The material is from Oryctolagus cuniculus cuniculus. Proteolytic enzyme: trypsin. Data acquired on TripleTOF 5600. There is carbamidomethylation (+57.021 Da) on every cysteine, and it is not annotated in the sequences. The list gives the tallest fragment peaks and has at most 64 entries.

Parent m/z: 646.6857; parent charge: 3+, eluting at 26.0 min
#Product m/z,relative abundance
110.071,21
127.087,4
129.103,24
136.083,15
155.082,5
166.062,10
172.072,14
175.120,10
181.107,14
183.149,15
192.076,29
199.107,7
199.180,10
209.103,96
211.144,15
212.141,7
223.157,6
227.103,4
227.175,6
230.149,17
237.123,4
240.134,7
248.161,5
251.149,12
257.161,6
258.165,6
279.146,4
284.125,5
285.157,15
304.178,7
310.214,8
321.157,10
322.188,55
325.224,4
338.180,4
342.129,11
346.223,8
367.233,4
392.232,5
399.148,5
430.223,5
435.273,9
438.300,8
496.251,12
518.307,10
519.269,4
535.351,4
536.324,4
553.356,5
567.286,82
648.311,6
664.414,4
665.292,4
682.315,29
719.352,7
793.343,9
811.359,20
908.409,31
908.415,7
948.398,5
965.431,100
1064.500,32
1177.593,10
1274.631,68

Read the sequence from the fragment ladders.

For the precursor at m/z 646.6857 in charge state 3+, the neutral mass is 1937.035 Da.

y ladder from the C-terminus, baseline water + proton = 19.018:
y1 175.120: +156.102 = R
y2 338.180: +163.060 = Y
y4 496.251: +158.071 = a mass that would fit A + S, or G + T
y5 567.286: +71.035 = A
y6 682.315: +115.029 = D
y7 811.359: +129.044 = E
y8 908.409: +97.050 = P
y9 965.431: +57.022 = G
y10 1064.500: +99.069 = V
y11 1177.593: +113.093 = L/I
y12 1274.631: +97.038 = P
Delta mass, final y ion to intact peptide (MH+): 663.41 = a gap, left open

b series, read from the N-terminus, starting from a proton (1.007):
b2 209.103: +208.096 = a mass that would fit A + H
b3 322.188: +113.085 = L/I
b4 435.273: +113.085 = L/I
b5 536.324: +101.051 = T
b6 664.414: +128.090 = K

These steps get as far as (208.096 Da)LLTKPLVGPEDA(158.071 Da)YR, leaving the gaps open. Read L as L or I.

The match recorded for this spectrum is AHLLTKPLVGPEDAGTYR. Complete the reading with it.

208.096 Da is AH, whose residues add up to 208.096.
158.071 Da is GT, whose residues add up to 158.069.
Whole peptide: calculated 1937.037 Da, measured 1937.035.

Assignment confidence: almost certain, 99%
What each peak is:
imm H: 110.071
internal GP-CO: 127.087
internal GP: 155.082
y1+: 175.120
a2+: 181.107
internal PL-CO: 183.149
internal PE-CO: 199.107
internal LL-CO: 199.180
b2+: 209.103
internal PL: 211.144
internal TK-H2O: 212.141
internal HL-CO: 223.157
internal PE: 227.103
internal LL: 227.175
internal TK: 230.149
internal HL: 251.149
internal GPE: 284.125
b3-H2O+: 304.178
internal PLV: 310.214
y2-NH3+: 321.157
b3+: 322.188
y2+: 338.180
internal PED: 342.129
internal PLVG: 367.233
internal GPED: 399.148
b4+: 435.273
y4+: 496.251
b5-H2O+: 518.307
b5+: 536.324
y5+: 567.286
b6+: 664.414
y6-NH3+: 665.292
y6+: 682.315
y7-H2O+: 793.343
y7+: 811.359
y8+: 908.409
y9-NH3+: 948.398
y9+: 965.431
y10+: 1064.500
y11+: 1177.593
y12+: 1274.631